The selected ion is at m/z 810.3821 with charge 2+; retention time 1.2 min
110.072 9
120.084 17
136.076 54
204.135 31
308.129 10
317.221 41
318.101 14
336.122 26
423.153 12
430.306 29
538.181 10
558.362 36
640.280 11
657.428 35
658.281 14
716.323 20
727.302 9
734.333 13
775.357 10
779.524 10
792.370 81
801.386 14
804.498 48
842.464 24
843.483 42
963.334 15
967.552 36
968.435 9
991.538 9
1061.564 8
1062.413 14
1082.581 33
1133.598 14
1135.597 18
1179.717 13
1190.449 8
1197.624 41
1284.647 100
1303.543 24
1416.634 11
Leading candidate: DGYSDDYFVQILGK, 0.99
PTMs: none
Molecular formula: C74H106N16O25
Calculated mass: 1618.7515 Da
Share of listed intensity explained: 66%
Backbone bonds with an ion: 10 of 13
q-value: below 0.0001
Interpreted peaks: y11 1284.647; imm(Y) 136.076; y7 804.498; y3 317.221; y10 1197.624; y5 558.362; y8 967.552; y6 657.428; y9 1082.581; y2 204.135; y4 430.306; b3 336.122; b11 1303.543; imm(F) 120.084; b8 963.334; b9 1062.413; p-H2O 2+ 801.386; b4 423.153; b12 1416.634; a3 308.129; b5 538.181; b10 1190.449

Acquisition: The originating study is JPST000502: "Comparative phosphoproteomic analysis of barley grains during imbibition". The proteins underwent trypsin digestion. Recorded on TripleTOF 5600.